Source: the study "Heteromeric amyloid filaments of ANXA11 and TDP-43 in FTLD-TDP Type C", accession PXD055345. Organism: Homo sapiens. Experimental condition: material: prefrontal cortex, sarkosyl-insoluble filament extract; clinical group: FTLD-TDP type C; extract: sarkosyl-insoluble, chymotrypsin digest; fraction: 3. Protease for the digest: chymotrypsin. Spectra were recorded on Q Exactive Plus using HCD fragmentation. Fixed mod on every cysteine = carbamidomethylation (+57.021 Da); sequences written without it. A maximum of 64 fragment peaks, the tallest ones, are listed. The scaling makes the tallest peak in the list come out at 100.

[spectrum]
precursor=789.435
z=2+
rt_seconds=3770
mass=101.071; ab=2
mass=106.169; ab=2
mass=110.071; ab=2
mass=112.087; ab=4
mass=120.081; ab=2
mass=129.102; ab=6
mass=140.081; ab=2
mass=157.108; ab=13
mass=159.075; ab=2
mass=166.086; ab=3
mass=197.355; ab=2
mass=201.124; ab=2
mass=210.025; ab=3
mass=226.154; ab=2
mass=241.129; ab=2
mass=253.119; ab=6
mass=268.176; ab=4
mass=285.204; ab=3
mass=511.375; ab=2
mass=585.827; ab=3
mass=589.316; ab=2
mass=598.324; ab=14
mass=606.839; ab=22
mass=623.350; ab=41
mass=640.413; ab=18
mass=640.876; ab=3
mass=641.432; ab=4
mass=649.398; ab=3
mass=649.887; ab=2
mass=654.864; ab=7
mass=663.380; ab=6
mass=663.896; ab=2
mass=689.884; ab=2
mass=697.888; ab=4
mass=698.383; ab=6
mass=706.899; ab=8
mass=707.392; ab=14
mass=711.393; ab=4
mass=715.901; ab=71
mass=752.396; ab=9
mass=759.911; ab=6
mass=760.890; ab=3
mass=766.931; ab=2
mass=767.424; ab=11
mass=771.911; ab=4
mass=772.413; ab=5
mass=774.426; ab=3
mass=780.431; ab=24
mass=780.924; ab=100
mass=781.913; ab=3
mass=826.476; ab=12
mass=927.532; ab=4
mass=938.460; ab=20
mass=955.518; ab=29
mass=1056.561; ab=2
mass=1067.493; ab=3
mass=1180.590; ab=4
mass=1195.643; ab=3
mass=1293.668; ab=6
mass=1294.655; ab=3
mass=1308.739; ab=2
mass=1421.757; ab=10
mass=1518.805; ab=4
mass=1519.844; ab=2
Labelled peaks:
ion	m/z
y1	166.086
y2	253.119
y5	623.350
y6	752.396
y8	938.460
y9	1067.493
y10	1180.590
y11	1293.668
y12	1421.757
y12 2+	711.393
b2	285.204
b4	511.375
b5	640.413
b7	826.476
b8	955.518
b9	1056.561
b10 2+	606.839
b11 2+	663.380
b12 2+	706.899
b2-NH3	268.176
b10-NH3	1195.643
b10-NH3 2+	598.324
b11-NH3	1308.739
b11-NH3 2+	654.864
b12-H2O 2+	697.888
b12-NH3 2+	698.383
a8	927.532
prec-H2O 2+	780.431
prec-NH3 2+	780.924
internal LS	201.124
immonium R-NH3	112.087
immonium F	120.081
Sequences that fit:
1) RKLLEGEETRLSF (confident)
Calculated monoisotopic mass: 1576.8573 Da
Backbone bonds with an ion: 11 of 12
Protein match: Neurofilament light polypeptide (NEFL, P07196)
Taxon: Homo sapiens